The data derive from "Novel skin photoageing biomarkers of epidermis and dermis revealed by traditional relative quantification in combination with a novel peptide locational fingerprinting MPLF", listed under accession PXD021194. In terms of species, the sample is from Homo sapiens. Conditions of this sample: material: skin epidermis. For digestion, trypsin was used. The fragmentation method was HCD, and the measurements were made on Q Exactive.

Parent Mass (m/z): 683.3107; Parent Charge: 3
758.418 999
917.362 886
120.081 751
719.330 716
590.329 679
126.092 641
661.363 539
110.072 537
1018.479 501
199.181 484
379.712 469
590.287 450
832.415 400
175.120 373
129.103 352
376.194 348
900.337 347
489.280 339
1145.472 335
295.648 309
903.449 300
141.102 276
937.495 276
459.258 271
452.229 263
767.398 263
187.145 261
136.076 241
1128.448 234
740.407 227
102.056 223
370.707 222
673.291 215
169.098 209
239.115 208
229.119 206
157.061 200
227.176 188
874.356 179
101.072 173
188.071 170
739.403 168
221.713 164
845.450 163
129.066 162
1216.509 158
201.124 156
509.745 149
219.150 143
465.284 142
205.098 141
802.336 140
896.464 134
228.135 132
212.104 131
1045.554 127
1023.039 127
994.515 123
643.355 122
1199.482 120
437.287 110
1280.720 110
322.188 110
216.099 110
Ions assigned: y1 +R = 175.12 | y2 +F = 322.19 | y4 +HM = 590.29 | y4²⁺ = 295.65 | y5 +E = 719.33 | y6 +L = 832.42 | y7 +A = 903.45 | y7²⁺ = 452.23 | y8 +D = 1018.48 | y8²⁺ = 509.75 | b6 = 673.29 | b7 +E = 802.34 | b8 +D = 917.36 | b10 +LD = 1145.47 | b11 +A = 1216.51 | b8-NH3 = 900.34 | b10-NH3 = 1128.45 | b11-NH3 = 1199.48 | imm(E) = 102.06 | imm(H) = 110.07 | imm(F) = 120.08
Match: [Carbamyl]-AREGSEEDLDALEHMFR, 35%
Precursor neutral mass: 2046.910 Da